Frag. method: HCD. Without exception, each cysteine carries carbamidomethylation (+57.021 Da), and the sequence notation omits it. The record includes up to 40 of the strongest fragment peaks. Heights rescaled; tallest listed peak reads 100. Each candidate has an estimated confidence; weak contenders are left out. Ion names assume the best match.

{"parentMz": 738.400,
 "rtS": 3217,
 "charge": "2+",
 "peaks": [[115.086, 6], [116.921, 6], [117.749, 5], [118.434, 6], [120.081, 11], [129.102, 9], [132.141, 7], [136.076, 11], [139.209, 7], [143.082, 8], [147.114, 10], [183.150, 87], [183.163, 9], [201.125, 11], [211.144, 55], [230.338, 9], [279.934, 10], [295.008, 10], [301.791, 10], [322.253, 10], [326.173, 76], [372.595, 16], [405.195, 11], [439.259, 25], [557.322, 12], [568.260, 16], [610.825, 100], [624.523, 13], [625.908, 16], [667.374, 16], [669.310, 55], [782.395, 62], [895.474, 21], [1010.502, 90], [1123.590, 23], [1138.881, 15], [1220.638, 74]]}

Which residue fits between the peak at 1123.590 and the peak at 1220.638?
The distance between the peaks is 97.048, which fits the residue mass of proline (P), 97.053.

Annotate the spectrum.
115.086 (a2), 129.102 (y1-H2O), 136.076 (immonium Y), 143.082 (b2), 147.114 (y1), 183.150 (LP-CO internal), 211.144 (LP internal), 326.173 (PLD internal), 405.195 (y3), 439.259 (LPLD internal), 568.260 (y4), 610.825 (y10²⁺), 667.374 (y11²⁺), 669.310 (y5), 782.395 (y6), 895.474 (y7), 1010.502 (y8), 1123.590 (y9), 1220.638 (y10)

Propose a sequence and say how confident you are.
AALPLDILTYEEK (confidence 90%)

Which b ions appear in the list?
b2.

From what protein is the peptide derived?
Ribonuclease P protein subunit p14 (RPP14, O95059), residues 57 to 69.

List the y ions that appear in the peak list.
y1, y3, y4, y5, y6, y7, y8, y9, y10 and y11.

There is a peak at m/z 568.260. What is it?
m/z 568.260 is due to y4, that is, the last 4 residues (YEEK), charge 1+.